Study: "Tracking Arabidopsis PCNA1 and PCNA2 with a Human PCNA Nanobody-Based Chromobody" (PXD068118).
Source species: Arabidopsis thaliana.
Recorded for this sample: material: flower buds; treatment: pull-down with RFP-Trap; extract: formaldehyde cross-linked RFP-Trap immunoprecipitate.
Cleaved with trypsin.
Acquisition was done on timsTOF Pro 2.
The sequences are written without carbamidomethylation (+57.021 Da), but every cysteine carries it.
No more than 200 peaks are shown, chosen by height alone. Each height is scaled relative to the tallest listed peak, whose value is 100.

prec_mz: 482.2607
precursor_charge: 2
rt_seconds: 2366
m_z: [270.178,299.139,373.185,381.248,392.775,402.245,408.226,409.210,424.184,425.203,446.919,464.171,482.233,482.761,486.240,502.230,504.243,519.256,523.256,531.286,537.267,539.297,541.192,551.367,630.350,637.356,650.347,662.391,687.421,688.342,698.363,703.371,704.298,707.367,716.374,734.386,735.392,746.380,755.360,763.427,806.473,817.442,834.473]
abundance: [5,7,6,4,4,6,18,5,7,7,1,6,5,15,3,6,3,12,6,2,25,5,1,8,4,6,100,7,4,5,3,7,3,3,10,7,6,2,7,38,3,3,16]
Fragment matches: 650.35 = y5 | 763.43 = y6 | 537.27 = y4 | 408.23 = y3 | 834.47 = y7 | 519.26 = y4-H2O | 703.37 = b6 | 817.44 = y7-NH3 | 504.24 = int. LEFN
Interpretation: EALLEFNK
Posterior probability: 99%
Formula: C44H70N10O14
Calculated monoisotopic mass: 962.5073 Da
Precursor mass error: -0.5 ppm
Explained intensity: 56%
Bond coverage: 6 of 7
Precursor neutral mass: 962.507 Da
Order not shown by the fragments: N7-K8